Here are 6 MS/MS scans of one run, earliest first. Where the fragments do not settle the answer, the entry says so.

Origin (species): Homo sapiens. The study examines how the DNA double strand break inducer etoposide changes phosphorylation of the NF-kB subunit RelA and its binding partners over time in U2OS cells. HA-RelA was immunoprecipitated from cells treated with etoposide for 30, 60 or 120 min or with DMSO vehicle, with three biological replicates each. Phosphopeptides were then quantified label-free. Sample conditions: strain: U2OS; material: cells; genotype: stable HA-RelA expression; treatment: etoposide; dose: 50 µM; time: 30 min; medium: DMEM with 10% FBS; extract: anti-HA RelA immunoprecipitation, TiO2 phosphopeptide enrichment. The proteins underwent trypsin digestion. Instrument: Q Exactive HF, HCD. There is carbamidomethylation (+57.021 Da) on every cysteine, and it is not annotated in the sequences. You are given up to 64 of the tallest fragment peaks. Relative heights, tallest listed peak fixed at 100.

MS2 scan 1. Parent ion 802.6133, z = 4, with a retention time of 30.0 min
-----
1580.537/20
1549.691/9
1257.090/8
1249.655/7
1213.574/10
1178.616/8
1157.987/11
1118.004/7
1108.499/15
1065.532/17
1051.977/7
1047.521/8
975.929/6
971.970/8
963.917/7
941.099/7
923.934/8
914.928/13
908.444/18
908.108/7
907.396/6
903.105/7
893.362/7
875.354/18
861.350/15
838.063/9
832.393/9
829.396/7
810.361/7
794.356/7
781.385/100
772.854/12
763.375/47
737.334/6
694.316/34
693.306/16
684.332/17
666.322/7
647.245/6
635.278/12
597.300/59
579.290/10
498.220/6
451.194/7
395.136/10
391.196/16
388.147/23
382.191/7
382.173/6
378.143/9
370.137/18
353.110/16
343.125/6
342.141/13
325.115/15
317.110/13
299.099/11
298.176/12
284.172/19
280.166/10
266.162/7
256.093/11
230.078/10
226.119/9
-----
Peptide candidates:
- GGDSAPLS(ph)PGDKEDASHQEALGNLPSPSEHK, 0.75
- GGDSAPLSPGDKEDAS(ph)HQEALGNLPSPSEHK, 0.15
Observed mass: 3206.424 Da
What each peak is under the best match:
mz,ion
230.078,b3
266.162,y2-18
280.166,internal LPS-18
284.172,y2
298.176,internal LPS
299.099,b4-18
317.110,b4
370.137,b5-18
378.143,internal PLS(ph)
382.191,y7-18^2+
388.147,b5
391.196,y7^2+
451.194,internal PSEH
498.220,internal PSPSE
579.290,y5-18
597.300,y5
635.278,internal PSPSEH
647.245,internal PLS(ph)PGD
666.322,y6-18
684.332,y6
763.375,y7-18
781.385,y7
1047.521,y10-18
1065.532,y10
1108.499,b23-98^2+
1178.616,y11
1213.574,b25-98^2+
1249.655,y12
1257.090,b26-98^2+

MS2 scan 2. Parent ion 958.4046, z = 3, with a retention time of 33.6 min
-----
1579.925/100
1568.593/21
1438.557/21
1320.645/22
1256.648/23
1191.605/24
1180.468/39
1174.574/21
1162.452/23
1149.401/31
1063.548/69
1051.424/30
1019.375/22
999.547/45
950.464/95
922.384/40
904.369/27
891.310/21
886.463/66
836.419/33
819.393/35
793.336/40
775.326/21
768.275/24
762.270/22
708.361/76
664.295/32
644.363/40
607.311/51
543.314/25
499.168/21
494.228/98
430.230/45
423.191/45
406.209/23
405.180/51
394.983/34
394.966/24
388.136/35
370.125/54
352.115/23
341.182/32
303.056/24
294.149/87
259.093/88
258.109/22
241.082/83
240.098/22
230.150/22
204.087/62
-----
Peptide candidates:
- QPS(ph)KEEEEEEEEEQLNQTLAEM(ox)K, 0.90
Modifications: phosphorylation on S3 and oxidation on M22 | Observed mass: 2872.192 Da
What each peak is:
mz,ion
230.150,y2-64
240.098,internal EQ-18
241.082,internal EE-18
258.109,internal EQ
259.093,internal EE
294.149,y2
370.125,internal EEE-18
388.136,internal EEE
405.180,y3-18
423.191,y3
430.230,y4-64
494.228,y4
543.314,y5-64
607.311,y5
644.363,y6-64
708.361,y6
762.270,b6-17
768.275,b12-18^2+
819.393,y7-17
836.419,y7
886.463,y8-64
891.310,b7-17
950.464,y8
999.547,y9-64
1063.548,y9
1149.401,b9-17
1174.574,y10-17
1191.605,y10
1256.648,y11-64
1320.645,y11

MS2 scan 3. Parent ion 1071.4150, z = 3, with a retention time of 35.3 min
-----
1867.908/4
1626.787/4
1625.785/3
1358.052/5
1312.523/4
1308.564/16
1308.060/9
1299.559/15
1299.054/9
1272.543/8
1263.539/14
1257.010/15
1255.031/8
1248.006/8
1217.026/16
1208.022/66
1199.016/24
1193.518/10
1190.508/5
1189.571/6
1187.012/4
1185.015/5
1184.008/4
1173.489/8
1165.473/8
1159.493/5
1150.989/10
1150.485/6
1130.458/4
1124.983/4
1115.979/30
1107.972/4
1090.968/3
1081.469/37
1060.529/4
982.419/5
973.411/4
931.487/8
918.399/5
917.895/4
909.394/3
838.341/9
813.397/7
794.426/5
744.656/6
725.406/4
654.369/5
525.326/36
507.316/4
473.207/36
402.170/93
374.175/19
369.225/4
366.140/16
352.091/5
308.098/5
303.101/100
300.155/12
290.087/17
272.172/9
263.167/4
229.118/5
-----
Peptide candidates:
- (ac)-MEVAEPS(ph)SPTEEEEEEEEHS(ph)AEPRPR, 0.80
- (ac)-MEVAEPSS(ph)PTEEEEEEEEHS(ph)AEPRPR, 0.20
Observed mass: 3211.223 Da
What each peak is under the best match:
mz,ion
229.118,internal EV
263.167,y4^2+
272.172,y2
300.155,internal EVA
303.101,b2
352.091,internal PS(ph)S
374.175,a3
402.170,b3
473.207,b4
507.316,y4-18
525.326,y4
654.369,y5
725.406,y6
794.426,y7-98
917.895,y15-98^2+
918.399,y15-98^2+ isotope
931.487,y8-98
982.419,y16-98^2+
1060.529,y9-98
1081.469,y18-98^2+
1124.983,y19-98^2+
1130.458,y18^2+
1189.571,y10-98
1257.010,y21-98^2+

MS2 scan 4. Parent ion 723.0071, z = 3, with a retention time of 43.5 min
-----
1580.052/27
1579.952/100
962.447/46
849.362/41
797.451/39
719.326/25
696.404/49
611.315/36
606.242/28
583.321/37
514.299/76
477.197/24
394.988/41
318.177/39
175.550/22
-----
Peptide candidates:
- DKPTYDEIFYTLS(ph)PVNGK, 0.90
Modifications: phosphorylation on S13 | Observed mass: 2165.999 Da
What each peak is:
mz,ion
318.177,y3
477.197,internal PTYD
514.299,y5
583.321,y6-98
606.242,internal PTYDE
696.404,y7-98
719.326,internal PTYDEI
797.451,y8-98
849.362,b7
962.447,b8

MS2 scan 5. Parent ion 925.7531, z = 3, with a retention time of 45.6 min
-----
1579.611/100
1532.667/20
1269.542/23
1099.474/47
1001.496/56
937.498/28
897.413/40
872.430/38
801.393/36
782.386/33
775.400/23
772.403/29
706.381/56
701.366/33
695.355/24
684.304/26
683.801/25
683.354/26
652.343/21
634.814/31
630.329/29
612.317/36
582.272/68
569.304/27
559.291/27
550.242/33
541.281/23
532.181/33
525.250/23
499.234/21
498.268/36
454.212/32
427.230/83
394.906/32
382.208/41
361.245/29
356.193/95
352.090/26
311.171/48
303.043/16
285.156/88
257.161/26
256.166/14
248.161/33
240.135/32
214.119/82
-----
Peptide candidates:
- AAAAAAAATMALAAPSS(ph)PTPES(ph)PTM(ox)LTK, 0.75
- AAAAAAAATMALAAPSSPT(ph)PES(ph)PTM(ox)LTK, 0.20
- AAAAAAAATMALAAPS(ph)SPTPES(ph)PTM(ox)LTK, 0.05
Observed mass: 2774.237 Da
What each peak is under the best match:
mz,ion
214.119,b3
240.135,internal AAP
248.161,y2
256.166,internal ALA
257.161,a4
285.156,b4
352.090,internal PSS(ph)
356.193,b5
361.245,y3
427.230,b6
498.268,b7
550.242,y9^2+
569.304,b8
652.343,b9-18
683.801,y12-98^2+
684.304,y12-98^2+ isotope
706.381,y6
775.400,y7-98
801.393,b10
872.430,b11
1001.496,y9-98
1099.474,y9

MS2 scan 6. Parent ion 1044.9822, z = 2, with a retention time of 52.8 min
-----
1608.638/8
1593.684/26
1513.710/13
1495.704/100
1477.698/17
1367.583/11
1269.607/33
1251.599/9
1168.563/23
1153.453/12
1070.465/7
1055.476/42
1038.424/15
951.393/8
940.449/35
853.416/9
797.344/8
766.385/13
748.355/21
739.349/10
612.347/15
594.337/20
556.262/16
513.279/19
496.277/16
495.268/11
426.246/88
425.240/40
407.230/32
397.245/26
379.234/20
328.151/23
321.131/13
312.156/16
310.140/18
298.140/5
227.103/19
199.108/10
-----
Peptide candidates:
- (pyro)-QISLAPETLDSSGDVS(ph)PGPR, 0.85
- (pyro)-QISLAPETLDSS(ph)GDVSPGPR, 0.10
Modifications: cyclisation to pyroglutamate on the N-terminus and phosphorylation on S16 | Observed mass: 2087.950 Da
What each peak is under the best match:
mz,ion
199.108,internal PE-28
227.103,internal PE
298.140,internal APE
310.140,internal PET-18
312.156,b3
328.151,internal PET
397.245,a4
407.230,b4-18
425.240,b4
426.246,y4
495.268,y5-98
496.277,b5
556.262,internal PETLD
594.337,y6-98
748.355,y15-98^2+
766.385,y8-98
797.344,y15^2+
853.416,y9-98
940.449,y10-98
951.393,y9
1038.424,y10
1055.476,y11-98
1153.453,y11
1168.563,y12-98
1269.607,y13-98
1367.583,y13
1495.704,y15-98
1593.684,y15